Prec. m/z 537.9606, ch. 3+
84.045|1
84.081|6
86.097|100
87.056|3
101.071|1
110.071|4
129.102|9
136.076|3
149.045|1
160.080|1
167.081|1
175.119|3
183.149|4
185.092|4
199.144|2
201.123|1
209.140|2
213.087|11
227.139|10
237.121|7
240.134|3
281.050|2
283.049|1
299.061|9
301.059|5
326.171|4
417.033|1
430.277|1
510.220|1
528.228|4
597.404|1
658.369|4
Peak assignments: y1 175.119, y4 430.277, y6 658.369, a2 237.121, Imm-K-NH3 84.081, Imm-L/I 86.097, Imm-H 110.071, Imm-Y 136.076
Candidates: {"TYPIKDVHPMAALR": "60%"}
Measured neutral mass: 1610.860 Da

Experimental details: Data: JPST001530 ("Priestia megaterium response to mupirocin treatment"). The sample comes from Priestia megaterium NBRC 15308 = ATCC 14581. Proteins were digested with trypsin. Tandem mass spectra were obtained on Q Exactive.